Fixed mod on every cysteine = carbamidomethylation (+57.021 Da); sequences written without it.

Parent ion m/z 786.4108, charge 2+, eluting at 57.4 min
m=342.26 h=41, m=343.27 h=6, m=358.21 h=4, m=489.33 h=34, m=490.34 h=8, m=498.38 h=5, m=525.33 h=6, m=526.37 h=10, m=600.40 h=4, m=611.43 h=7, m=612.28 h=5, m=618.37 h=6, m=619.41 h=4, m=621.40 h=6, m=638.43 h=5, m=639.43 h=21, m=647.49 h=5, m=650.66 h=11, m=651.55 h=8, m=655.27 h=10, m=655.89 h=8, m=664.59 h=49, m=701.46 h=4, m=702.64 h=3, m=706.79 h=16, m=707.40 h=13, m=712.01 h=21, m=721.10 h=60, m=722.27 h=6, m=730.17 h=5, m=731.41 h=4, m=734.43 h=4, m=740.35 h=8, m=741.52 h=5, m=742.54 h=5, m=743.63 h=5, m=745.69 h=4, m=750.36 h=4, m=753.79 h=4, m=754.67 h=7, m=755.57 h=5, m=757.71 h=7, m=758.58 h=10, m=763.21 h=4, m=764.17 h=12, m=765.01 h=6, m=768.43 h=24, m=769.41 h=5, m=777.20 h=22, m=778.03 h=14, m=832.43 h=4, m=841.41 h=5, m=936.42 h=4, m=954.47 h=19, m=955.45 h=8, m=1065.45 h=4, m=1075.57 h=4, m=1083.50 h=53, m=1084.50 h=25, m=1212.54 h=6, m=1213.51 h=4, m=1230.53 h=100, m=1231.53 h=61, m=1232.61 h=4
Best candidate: FDSFDKTIEFPIL
Certainty: very likely, 90%
Close rivals: none close
Calculated mass: 1570.7919 Da
Error: +9.6 ppm
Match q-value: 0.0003
Cleavage: one end was not made by the enzyme
Peak identities:
| m/z | ion |
|---|---|
| 1230.53 | b10 |
| 1231.53 | b10 isotope |
| 721.10 | b12++ |
| 1083.50 | b9 |
| 664.59 | b11++ |
| 342.26 | y3 |
| 489.33 | y4 |
| 1084.50 | b9 isotope |
| 777.20 | precursor-H2O++ |
| 954.47 | b8 |
| 655.27 | y11++ or b11-H2O++ |
| 740.35 | b6 |
| 490.34 | y4 isotope |
| 955.45 | b8 isotope |
| 1212.54 | b10-H2O |
| 618.37 | y5 |
| 741.52 | b6 isotope |
| 841.41 | b7 |
| 1075.57 | y9 |
| 832.43 | y7 |
| 600.40 | y5-H2O |
| 1065.45 | b9-H2O |
| 936.42 | b8-H2O |

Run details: Sample details: run type: standard; material: synthetic tryptic peptide pool. Mass spectrometer: Orbitrap Fusion ETD. Fragmentation method: CID. Fragments were measured at unit resolution, so match them within 0.5 m/z. These are synthetic peptides, not a digest.